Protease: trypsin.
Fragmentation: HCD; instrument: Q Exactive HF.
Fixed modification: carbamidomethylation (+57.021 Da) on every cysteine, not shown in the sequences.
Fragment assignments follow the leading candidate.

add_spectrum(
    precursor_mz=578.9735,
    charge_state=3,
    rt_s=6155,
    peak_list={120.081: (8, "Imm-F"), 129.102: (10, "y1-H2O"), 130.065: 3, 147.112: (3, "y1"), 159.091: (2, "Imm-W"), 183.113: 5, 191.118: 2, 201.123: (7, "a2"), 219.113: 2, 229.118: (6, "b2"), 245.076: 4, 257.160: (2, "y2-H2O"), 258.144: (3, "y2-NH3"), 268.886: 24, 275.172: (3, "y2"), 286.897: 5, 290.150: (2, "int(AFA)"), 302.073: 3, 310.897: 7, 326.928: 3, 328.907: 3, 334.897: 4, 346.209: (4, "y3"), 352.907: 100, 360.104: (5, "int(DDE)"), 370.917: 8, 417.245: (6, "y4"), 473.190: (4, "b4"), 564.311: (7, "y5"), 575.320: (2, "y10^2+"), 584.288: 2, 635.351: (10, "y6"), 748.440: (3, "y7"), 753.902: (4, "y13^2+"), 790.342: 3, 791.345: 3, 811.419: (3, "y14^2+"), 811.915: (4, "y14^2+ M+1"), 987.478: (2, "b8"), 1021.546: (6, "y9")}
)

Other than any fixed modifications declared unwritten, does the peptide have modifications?
None to report.

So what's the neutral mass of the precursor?
Multiplying (m/z − 1.00728) by 3 gives a neutral mass of 1733.899 Da.

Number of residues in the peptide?
15 residues in total.

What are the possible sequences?
LDDEIKSWLAFAAQK
How sure: secure, 99%